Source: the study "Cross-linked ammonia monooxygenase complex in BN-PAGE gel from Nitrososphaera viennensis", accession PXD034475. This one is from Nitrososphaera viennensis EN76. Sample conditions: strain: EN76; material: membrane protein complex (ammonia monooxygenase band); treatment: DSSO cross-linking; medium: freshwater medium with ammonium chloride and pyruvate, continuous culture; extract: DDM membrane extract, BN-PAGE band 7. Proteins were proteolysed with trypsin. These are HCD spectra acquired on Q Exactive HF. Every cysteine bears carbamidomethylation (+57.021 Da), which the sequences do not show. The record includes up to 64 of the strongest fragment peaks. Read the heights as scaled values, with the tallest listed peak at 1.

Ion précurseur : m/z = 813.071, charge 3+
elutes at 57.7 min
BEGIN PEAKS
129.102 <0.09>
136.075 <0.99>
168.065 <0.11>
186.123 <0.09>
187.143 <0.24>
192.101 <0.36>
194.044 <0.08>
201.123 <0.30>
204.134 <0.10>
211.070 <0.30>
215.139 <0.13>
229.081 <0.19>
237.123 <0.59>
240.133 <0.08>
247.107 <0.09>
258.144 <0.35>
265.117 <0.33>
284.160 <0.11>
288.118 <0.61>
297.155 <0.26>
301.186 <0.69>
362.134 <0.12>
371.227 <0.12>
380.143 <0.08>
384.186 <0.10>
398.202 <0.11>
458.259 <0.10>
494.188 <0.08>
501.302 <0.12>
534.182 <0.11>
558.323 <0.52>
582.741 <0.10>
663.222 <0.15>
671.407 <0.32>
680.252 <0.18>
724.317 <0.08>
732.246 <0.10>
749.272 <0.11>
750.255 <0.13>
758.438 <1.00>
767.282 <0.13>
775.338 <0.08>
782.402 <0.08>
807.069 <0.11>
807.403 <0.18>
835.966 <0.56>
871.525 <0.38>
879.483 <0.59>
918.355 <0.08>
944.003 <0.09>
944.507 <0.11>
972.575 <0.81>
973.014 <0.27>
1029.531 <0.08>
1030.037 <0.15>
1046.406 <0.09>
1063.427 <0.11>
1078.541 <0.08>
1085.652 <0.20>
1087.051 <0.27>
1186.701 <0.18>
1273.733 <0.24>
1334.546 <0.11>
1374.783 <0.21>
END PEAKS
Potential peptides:
1. YTDNGESPAQTSTITISIGK[Lactyl]PGK, likely, 75%
Precursor neutral mass: 2436.191 Da
Ion assignments: y7 = 758.438, Imm-Y = 136.075, y9 = 972.575, y3 = 301.186, y17++ = 879.483, a2 = 237.123, y16++ = 835.966, y5 = 558.323, y8 = 871.525, internal GK[Lactyl] = 258.144, b2 = 265.117, y6 = 671.407, internal IS = 201.123, y21++ = 1087.051, internal PAQ = 297.155, internal TI-CO = 187.143, y12 = 1273.733, y13 = 1374.783, y10 = 1085.652, y11 = 1186.701, p-NH3+++ = 807.403, b6 = 680.252, b6-NH3 = 663.222, y20++ isotope = 1030.037, b7 = 767.282, b7-NH3 = 750.255, internal TI = 215.139, y4 = 501.302, b3-H2O = 362.134, internal IGK[Lactyl] = 371.227, y18++ isotope = 944.507, y3-NH3 = 284.160, b10 = 1063.427, b5-NH3 = 534.182, internal PAQT = 398.202, b7-H2O = 749.272, p-H2O+++ = 807.069, b13-H2O = 1334.546, internal SIGK[Lactyl] = 458.259, internal SPAQ = 384.186, y2 = 204.134, b2-H2O = 247.107, b10-NH3 = 1046.406, y18++ = 944.003, y2-H2O = 186.123, y1-H2O = 129.102, y21-NH3++ = 1078.541, b3 = 380.143, y20++ = 1029.531, b4 = 494.188